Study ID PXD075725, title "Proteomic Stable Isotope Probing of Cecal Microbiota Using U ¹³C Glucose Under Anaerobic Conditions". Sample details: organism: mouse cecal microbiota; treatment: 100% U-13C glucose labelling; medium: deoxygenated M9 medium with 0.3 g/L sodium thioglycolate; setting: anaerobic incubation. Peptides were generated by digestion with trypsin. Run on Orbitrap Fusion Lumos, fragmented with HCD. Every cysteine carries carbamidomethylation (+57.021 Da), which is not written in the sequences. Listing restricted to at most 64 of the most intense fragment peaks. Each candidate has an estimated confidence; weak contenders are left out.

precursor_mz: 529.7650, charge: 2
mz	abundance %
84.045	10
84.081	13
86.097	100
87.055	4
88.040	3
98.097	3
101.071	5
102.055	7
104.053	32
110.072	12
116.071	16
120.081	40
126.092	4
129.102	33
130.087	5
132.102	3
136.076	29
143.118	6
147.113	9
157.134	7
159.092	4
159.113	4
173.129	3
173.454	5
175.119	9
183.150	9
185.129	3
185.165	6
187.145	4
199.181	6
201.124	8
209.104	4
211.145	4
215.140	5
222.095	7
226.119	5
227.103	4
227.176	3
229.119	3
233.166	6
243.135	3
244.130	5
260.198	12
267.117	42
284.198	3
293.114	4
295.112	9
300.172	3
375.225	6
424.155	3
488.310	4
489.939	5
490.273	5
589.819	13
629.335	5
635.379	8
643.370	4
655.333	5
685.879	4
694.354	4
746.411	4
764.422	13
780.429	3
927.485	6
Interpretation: MYEFLDKL (0.95)
Mods: none | Matched intensity: 59% | Bonds covered: 7 of 7 | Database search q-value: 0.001 | Neutral mass: 1057.515 Da | Specificity: one end was not made by the enzyme | Order not shown by the fragments: none
Annotated peaks:
  84.045 imm E-H2O
  84.081 imm K-NH3
  86.097 imm L/I
  88.040 imm D
  102.055 imm E
  104.053 imm M
  120.081 imm F
  132.102 y1
  136.076 imm Y
  201.124 int(LD-CO)
  229.119 int(LD)
  244.130 int(DK)
  260.198 y2
  267.117 a2
  293.114 int(YE)
  295.112 b2
  375.225 y3
  424.155 b3
  488.310 y4
  635.379 y5
  746.411 y6-H2O
  764.422 y6
  927.485 y7